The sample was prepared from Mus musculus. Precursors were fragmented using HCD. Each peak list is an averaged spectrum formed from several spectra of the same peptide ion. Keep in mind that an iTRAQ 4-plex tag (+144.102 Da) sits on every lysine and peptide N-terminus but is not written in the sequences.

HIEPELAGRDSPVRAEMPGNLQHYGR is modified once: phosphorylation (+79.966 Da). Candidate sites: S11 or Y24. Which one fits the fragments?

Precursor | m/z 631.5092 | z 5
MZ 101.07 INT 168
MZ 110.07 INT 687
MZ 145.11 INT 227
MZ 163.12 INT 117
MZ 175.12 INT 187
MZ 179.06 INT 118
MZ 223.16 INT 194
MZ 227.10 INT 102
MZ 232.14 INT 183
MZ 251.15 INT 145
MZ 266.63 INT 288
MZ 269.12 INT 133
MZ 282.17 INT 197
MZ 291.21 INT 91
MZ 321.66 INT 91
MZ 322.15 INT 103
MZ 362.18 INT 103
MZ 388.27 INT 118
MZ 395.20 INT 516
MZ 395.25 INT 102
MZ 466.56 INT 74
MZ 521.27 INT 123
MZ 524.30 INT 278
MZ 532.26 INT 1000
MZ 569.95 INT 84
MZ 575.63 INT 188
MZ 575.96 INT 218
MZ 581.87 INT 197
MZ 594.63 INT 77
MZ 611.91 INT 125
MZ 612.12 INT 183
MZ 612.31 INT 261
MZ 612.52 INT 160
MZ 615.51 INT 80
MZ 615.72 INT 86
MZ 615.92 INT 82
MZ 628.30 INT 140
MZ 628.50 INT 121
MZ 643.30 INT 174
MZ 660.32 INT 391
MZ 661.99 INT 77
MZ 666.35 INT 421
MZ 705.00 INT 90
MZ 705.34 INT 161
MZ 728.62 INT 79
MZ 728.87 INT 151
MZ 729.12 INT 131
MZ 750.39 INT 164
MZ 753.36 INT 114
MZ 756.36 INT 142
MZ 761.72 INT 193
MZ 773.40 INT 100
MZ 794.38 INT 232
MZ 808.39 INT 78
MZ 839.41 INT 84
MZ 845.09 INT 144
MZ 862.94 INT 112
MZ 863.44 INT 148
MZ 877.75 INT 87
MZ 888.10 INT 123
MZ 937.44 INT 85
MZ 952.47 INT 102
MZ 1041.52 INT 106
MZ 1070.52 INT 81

Looking at y3 at 395.20, y4 at 532.26 and y5 at 660.32, the match is with S11, not with Y24. The position is S11, as in HIEPELAGRDS(ph)PVRAEMPGNLQHYGR.

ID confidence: almost certain
Peaks accounted for:
m/z 175.12: y1
m/z 232.14: y2
m/z 395.20: y3
m/z 532.26: y4
m/z 266.63: y4^2
m/z 660.32: y5
m/z 773.40: y6
m/z 1041.52: y9
m/z 521.27: y9^2
m/z 862.94: y15^2
m/z 575.63: y15^3
m/z 282.17: b1
m/z 395.25: b2
m/z 524.30: b3
m/z 750.39: b5
m/z 594.63: b14^3
m/z 705.00: b17^3
m/z 756.36: b19^3
m/z 794.38: b20^3
m/z 643.30: y5-NH3
m/z 322.15: y5-NH3^2
m/z 666.35: b11-H3PO4^2
m/z 611.91: parent-H3PO4^5
m/z 227.10: internal EP
m/z 269.12: internal PGN
m/z 101.07: imm Q
m/z 110.07: imm H
m/z 145.11: intact tag
m/z 575.96: y15^3+i
m/z 612.12: parent-H3PO4^5+i
m/z 612.31: parent-H3PO4^5+2i
m/z 612.52: parent-H3PO4^5+3i
m/z 705.34: b17^3+i
m/z 863.44: y15^2+i